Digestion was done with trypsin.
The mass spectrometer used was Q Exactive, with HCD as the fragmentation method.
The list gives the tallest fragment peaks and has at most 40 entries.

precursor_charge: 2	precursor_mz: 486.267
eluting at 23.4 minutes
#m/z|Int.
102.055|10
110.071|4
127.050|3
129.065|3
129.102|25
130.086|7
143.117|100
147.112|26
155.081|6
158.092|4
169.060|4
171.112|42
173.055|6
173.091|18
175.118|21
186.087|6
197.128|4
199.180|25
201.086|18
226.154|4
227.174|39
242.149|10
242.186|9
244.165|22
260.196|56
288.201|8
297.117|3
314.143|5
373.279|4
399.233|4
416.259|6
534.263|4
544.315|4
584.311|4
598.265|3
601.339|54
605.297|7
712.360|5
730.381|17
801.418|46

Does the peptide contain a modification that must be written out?
No, nothing to report.

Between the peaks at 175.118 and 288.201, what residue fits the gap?
The gap comes to 113.083. The residue that fits is leucine or isoleucine (L/I), residue mass 113.084.

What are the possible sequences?
GIAEGQQIR
P(correct): 99%

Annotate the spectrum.
143.117 = a2, 601.339 = y5, 801.418 = y7, 171.112 = b2, 175.118 = y1, 173.091 = internal-AE-CO, 201.086 = internal-AE, 730.381 = y6, 102.055 = Imm-E, 242.149 = b3, 288.201 = y2, 416.259 = y3, 186.087 = internal-GQ, 314.143 = internal-GQQ, 158.092 = y1-NH3, 544.315 = y4, 584.311 = y5-NH3, 399.233 = y3-NH3

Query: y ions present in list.
y1, y2, y3, y4, y5, y6 and y7.

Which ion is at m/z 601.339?
That's y5 at m/z 601.339, in other words the last 5 residues (GQQIR), charge 1+.

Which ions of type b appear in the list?
b2 and b3.

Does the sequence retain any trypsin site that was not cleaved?
None were missed.